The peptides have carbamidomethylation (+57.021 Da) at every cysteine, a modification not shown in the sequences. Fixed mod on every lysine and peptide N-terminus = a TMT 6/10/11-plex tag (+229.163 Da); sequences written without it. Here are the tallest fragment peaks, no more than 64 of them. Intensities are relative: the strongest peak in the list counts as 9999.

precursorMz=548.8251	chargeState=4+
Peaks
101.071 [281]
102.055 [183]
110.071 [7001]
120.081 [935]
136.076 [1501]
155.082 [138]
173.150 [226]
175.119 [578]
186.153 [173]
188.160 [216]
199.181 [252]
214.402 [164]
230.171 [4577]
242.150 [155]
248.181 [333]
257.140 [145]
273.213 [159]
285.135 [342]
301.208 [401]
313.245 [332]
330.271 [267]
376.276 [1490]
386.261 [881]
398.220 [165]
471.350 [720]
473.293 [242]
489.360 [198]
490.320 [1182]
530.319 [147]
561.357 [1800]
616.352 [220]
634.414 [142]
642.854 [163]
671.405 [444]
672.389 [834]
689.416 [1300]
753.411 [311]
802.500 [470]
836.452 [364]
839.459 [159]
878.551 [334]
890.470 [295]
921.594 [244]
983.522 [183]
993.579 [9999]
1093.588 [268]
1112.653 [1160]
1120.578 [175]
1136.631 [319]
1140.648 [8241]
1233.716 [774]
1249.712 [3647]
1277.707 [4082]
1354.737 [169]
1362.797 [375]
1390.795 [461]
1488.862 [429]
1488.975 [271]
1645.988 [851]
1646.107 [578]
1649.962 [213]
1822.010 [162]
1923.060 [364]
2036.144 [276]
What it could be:
1) AYGKDFHLIQANK (confidence 99%)
Modified residues: only the fixed ones; Formula: C93[13C]12H165N22[15N]3O25; Calculated mass: 2191.2722 Da; Intensity explained: 82%; Bonds covered: 10 of 12; Source protein: Mesoderm induction early response protein 1 (MIER1, Q8N108); Taxon: Homo sapiens; Precursor neutral mass: 2191.271 Da
Marked peaks:
* 376.276 = y1
* 490.320 = y2
* 561.357 = y3
* 689.416 = y4
* 802.500 = y5
* 301.208 = b1
* 878.551 = b4
* 993.579 = b5
* 1140.648 = b6
* 1277.707 = b7
* 1390.795 = b8
* 473.293 = y2-NH3
* 671.405 = y4-H2O
* 672.389 = y4-NH3
* 273.213 = a1
* 1112.653 = a6
* 1249.712 = a7
* 1362.797 = a8
* 242.150 = internal IQ
* 257.140 = internal FH-CO
* 285.135 = internal FH
* 398.220 = internal FHL
* 530.319 = internal GKD
* 101.071 = imm. Q
* 110.071 = imm. H
* 120.081 = imm. F
* 136.076 = imm. Y
* 230.171 = intact tag

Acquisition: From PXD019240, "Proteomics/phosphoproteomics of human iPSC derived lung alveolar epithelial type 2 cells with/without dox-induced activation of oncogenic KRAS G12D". Taxonomy: Homo sapiens. Sample conditions: strain: iPSC line with NKX2-1 GFP and SFTPC tdTomato reporters; material: iPSC-derived alveolar epithelial type 2 cells; genotype: doxycycline-inducible KRAS G12D in AAVS1; extract: whole proteome; tmt mix: doxycycline vs vehicle. Peptides were produced with trypsin as the protease. MS/MS acquired on Q Exactive HF-X. Fragment m/z values are singly charged equivalents where a charge could be assigned, and as recorded otherwise.